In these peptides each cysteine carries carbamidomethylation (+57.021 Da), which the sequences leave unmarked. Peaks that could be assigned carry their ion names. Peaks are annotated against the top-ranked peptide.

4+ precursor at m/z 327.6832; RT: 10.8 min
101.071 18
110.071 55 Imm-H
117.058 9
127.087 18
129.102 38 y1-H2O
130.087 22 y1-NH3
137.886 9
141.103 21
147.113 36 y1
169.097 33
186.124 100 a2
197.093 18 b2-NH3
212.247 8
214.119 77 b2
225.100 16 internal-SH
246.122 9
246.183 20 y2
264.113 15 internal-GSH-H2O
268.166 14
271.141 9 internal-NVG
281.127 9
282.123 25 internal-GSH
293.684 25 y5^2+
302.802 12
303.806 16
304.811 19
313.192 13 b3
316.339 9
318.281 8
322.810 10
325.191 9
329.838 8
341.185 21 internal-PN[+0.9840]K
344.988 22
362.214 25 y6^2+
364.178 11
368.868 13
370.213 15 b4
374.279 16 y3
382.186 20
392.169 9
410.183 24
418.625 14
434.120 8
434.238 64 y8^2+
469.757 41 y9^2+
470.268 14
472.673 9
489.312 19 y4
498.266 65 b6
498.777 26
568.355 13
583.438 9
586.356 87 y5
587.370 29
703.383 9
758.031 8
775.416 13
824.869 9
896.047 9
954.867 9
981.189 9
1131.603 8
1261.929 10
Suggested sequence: VNVGAGSHPN[+0.9840]KVK (99%)
PTMs: deamidation on N10
Precursor mass error: +3.3 ppm
Explained intensity: 60%
Bond coverage: 11 of 12
Taxon: Homo sapiens
Measured neutral mass: 1306.704 Da
Residues the ladder does not order: V1-N2

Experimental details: Organism(s): Homo sapiens. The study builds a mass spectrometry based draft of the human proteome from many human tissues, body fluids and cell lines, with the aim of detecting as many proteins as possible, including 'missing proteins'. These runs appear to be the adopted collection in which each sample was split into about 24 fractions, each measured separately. Proteolysis: trypsin. Ions fragmented via HCD.